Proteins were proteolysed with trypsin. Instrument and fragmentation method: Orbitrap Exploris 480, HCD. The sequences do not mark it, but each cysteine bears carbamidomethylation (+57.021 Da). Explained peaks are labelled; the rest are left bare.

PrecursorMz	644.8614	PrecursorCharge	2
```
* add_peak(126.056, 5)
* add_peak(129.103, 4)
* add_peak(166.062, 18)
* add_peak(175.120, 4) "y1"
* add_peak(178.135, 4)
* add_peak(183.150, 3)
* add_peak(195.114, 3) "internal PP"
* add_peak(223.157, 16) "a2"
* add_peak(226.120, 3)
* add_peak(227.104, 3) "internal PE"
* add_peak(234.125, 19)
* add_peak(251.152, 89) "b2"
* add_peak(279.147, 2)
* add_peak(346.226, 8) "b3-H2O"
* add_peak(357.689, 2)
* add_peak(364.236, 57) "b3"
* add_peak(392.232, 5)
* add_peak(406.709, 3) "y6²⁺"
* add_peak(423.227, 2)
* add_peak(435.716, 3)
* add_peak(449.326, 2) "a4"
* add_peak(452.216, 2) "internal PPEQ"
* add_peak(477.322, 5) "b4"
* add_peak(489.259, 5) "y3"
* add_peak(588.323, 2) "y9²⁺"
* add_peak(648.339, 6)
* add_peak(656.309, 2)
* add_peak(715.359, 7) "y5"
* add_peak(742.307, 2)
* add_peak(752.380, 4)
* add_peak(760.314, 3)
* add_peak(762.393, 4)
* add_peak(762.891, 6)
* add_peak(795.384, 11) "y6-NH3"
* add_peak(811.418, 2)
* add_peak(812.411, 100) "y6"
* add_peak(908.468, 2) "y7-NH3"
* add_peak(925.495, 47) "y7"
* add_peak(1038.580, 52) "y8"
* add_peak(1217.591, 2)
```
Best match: LHILPPEQWR
Posterior probability: 99%
Modified residues: none
Elemental formula: C61H93N17O14
Monoisotopic mass: 1287.7088 Da
Stretches of unproven order: P6-E7, Q8-W9